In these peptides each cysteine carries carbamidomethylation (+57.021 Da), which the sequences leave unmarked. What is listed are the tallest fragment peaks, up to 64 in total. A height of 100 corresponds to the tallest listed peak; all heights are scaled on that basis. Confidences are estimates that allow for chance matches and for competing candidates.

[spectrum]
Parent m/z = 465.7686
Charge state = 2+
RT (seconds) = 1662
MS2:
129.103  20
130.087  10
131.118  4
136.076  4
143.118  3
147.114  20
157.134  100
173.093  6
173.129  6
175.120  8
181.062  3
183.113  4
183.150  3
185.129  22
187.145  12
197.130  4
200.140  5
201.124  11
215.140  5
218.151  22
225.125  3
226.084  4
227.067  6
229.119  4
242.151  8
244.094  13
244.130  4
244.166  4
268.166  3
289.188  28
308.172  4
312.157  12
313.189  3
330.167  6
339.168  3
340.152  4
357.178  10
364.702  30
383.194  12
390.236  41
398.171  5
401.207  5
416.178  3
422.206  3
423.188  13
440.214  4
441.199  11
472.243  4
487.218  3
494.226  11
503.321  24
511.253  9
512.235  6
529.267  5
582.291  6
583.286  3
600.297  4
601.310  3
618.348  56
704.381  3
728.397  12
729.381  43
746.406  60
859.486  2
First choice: ALQDITAAK (confidence 99%)
PTMs: none | Chemical formula: C40H71N11O14 | Mass error: +4.8 ppm | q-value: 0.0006 | Protein match: Filensin (BFSP1, Q12934) | Residues the ladder does not order: none
Assigned peaks: y1-18 129.103; y1-17 130.087; y1 147.114; a2 157.134; int TA 173.093; b2 185.129; int IT-28 187.145; int IT-18 197.130; y2-18 200.140; y2-17 201.124; int IT 215.140; y2 218.151; int DI 229.119; int LQ 242.151; int QD 244.094; int TAA 244.130; y3 289.188; int DIT-18 312.157; b3 313.189; int DIT 330.167; int LQD 357.178; y7-18^2 364.702; y4 390.236; int DITA 401.207; y5 503.321; y6 618.348; y7-18 728.397; y7-17 729.381; y7 746.406; y8 859.486

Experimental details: Organism(s): Homo sapiens. Lens regions homogenized and split into water-soluble, urea-soluble and urea-insoluble fractions; reduced, alkylated, trypsin-digested, STAGE-tip cleaned; nanoLC C18 90-min gradient, Q Exactive Plus, data-dependent HCD MS/MS. The sample: material: lens fiber cells; extract: urea-insoluble fraction; lens region: inner nucleus. Protease used: trypsin. Fragmentation = HCD.